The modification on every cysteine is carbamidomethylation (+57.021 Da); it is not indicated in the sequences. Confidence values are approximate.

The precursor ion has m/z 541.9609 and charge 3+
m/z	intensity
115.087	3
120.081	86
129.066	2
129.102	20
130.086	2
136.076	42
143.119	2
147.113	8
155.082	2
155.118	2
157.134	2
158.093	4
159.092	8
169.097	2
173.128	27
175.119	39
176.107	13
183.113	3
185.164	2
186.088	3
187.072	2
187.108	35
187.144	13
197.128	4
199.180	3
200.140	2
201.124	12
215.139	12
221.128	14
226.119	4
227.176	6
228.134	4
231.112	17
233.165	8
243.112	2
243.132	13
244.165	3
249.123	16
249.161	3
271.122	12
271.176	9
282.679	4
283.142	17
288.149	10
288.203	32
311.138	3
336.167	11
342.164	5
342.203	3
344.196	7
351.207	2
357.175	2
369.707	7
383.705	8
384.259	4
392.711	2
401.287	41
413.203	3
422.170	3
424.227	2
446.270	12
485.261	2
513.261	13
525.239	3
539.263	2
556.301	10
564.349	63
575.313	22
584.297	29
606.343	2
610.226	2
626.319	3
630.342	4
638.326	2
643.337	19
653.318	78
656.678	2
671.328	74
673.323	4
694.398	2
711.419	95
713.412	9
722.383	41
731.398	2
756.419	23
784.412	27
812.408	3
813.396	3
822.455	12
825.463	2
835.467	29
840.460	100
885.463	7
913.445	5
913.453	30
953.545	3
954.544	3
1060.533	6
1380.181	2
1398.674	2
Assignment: MRPGAASIEFYLLR - 50%; or MRPGAASLEFYLLR - 50%
Peak labels, assuming the first:
ion	m/z
y1	175.119
y2	288.203
y3	401.287
y4	564.349
y4^2	282.679
y5	711.419
y6	840.460
y7	953.545
b2	288.149
b5	513.261
b6	584.297
b7	671.328
b7^2	336.167
b8	784.412
b8^2	392.711
b9	913.453
b10	1060.533
y1-NH3	158.093
y2-NH3	271.176
y3-NH3	384.259
y5-NH3	694.398
y6-H2O	822.455
b2-NH3	271.122
b7-H2O	653.318
b8-H2O^2	383.705
a5	485.261
a6	556.301
a7	643.337
a8	756.419
a9	885.463
internal-GA	129.066
internal-PG	155.082
internal-SI-CO	173.128
internal-SI-H2O	183.113
internal-LL-CO	199.180
internal-SI	201.124
internal-IE-CO	215.139
internal-PGA	226.119
internal-LL	227.176
internal-IE	243.132
internal-FY-CO	283.142
internal-FY	311.138
imm F	120.081
imm Y	136.076

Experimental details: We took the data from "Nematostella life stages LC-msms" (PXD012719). This sample is of Nematostella vectensis origin. Enzymatic digestion was performed using trypsin. Analysis was carried out on Q Exactive. Where isotope peaks gave a fragment's charge, it was converted to its singly charged m/z.